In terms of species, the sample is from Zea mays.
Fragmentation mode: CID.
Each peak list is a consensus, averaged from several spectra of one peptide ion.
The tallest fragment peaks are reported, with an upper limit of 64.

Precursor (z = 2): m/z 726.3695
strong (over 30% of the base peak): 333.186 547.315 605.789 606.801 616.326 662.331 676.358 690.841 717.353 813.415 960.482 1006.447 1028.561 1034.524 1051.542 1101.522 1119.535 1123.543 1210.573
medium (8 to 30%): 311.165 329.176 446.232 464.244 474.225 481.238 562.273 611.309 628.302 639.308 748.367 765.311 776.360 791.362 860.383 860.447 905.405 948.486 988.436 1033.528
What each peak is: 333.186 is y2 +WK; 547.315 is y4 +TI; 676.358 is y5 +E; 813.415 is y6 +H; 960.482 is y7 +F; 1123.543 is y8 +Y; 562.273 is y8^2+; 1210.573 is y9 +S; 605.789 is y9^2+; 662.331 is y10^2+ +L; 690.841 is y11^2+ +G; 329.176 is b4; 639.308 is b6 +YF; 776.360 is b7 +H; 905.405 is b8 +E; 1006.447 is b9 +T; 1119.535 is b10 +I; 311.165 is b4-H2O; 474.225 is b5-H2O; 988.436 is b9-H2O; 1101.522 is b10-H2O; 611.309 is a6; 748.367 is a7; 717.353 is precursor-H2O^2+; 481.238 is internal HETI
Proposed peptide: AGLSYFHETIWK - secure
Elemental formula: C70H98N16O18
Theoretical neutral mass: 1450.7245 Da
Intensity explained: 73%